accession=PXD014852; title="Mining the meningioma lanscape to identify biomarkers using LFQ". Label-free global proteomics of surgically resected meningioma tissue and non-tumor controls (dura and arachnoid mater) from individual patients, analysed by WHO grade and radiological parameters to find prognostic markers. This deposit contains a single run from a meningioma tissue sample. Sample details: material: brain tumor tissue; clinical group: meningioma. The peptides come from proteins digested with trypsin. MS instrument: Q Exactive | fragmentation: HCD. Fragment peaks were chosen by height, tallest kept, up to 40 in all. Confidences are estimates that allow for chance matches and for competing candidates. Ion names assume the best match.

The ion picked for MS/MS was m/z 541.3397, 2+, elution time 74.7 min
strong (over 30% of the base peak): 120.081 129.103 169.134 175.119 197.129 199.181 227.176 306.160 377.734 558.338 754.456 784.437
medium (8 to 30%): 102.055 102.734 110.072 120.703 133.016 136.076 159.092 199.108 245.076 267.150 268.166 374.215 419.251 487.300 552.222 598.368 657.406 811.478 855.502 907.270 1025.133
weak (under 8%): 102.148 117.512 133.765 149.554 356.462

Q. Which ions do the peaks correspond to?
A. 175.12 = y1 +R, 374.22 = y4 +AAG, 487.30 = y5 +I, 558.34 = y6 +A, 657.41 = y7 +V, 754.46 = y8 +P, 377.73 = y8++, 855.50 = y9 +T, 227.18 = b2 +LL, 419.25 = y9-H2O++, 199.18 = a2, 169.13 = internal PV-CO, 197.13 = internal PV, 199.11 = internal TP, 268.17 = internal PVA

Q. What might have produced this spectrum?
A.
1. LLTPVAIAAGR: near certain

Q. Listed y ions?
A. y1, y4, y5, y6, y7, y8 and y9.

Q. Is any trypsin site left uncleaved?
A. It has none.